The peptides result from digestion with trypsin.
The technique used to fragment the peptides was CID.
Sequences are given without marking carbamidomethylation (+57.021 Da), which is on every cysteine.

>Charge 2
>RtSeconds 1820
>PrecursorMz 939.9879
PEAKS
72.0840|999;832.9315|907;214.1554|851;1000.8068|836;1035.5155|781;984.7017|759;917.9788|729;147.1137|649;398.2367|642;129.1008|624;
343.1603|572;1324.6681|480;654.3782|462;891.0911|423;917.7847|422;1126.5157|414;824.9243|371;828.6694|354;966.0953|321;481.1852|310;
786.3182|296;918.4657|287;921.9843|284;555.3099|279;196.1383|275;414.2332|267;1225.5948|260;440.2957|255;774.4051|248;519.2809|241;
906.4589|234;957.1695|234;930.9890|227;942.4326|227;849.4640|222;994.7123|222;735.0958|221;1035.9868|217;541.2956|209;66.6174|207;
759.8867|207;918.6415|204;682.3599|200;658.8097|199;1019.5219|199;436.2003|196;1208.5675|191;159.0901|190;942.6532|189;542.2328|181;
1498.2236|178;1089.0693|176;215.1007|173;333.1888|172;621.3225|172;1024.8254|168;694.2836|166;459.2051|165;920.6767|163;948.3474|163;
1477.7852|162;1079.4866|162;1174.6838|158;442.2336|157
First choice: VDVQLVVVQLAETNWK + a potassium ion in place of a proton (+37.956 Da) (site open)
Certainty: 0.90
Observed mass: 1877.961 Da
Peak assignments: 832.93 = y14²⁺, 147.11 = y1, 129.10 = y1-H2O, 343.16 = DVQ internal, 1324.67 = y11, 654.38 = b6, 1126.52 = y9, 786.32 = y6, 555.31 = b5, 414.23 = a4, 1225.59 = y10, 774.41 = y13-H2O²⁺, 930.99 = precursor-H2O²⁺, 1208.57 = y10-NH3, 159.09 = imm. W, 215.10 = b2, 333.19 = y2, 442.23 = b4